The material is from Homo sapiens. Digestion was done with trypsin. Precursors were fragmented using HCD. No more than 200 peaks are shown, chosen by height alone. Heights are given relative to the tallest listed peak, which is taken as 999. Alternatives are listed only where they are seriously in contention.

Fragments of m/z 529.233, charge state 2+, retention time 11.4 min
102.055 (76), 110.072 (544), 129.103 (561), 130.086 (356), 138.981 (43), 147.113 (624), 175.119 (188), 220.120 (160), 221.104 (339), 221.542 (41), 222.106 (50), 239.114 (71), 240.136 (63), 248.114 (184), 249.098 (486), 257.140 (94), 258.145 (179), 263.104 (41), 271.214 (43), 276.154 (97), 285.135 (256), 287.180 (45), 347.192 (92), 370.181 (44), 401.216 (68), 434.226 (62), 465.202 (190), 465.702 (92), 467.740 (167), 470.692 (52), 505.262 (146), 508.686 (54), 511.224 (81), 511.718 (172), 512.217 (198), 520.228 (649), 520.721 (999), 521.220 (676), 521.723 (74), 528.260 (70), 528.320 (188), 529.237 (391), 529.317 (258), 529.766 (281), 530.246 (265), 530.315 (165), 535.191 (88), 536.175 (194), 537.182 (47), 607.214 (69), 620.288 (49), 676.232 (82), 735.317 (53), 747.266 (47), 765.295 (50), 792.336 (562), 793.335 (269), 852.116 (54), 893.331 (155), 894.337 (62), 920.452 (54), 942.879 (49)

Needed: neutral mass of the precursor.
1056.451 Da, from (m/z − 1.00728) × 2.

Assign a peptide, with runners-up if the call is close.
QHGDDASAEK
How sure: 99%

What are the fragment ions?
147.113 (y_1 +K), 276.154 (y_2 +E), 347.192 (y_3 +A), 434.226 (y_4 +S), 505.262 (y_5 +A), 620.288 (y_6 +D), 735.317 (y_7 +D), 792.336 (y_8 +G), 465.202 (y_9++ +H), 129.103 (y_1-H2O), 130.086 (y_1-NH3), 258.145 (y_2-H2O), 248.114 (b_2-H2O), 249.098 (b_2-NH3), 535.191 (b_5-H2O), 536.175 (b_5-NH3), 607.214 (b_6-NH3), 893.331 (b_9-H2O), 520.228 (precursor-H2O++), 520.721 (precursor-NH3++), 102.055 (imm. E), 110.072 (imm. H), 465.702 (y_9++ 13C), 521.220 (precursor-NH3++ 13C), 521.723 (precursor-NH3++ 13C2), 537.182 (b_5-NH3 13C), 793.335 (y_8 13C), 894.337 (b_9-H2O 13C)

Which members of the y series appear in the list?
y1, y2, y3, y4, y5, y6, y7, y8 and y9.

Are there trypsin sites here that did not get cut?
No site was missed.

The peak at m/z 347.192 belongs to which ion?
It is y_3 at m/z 347.192: the last 3 residues (AEK), charge 1+.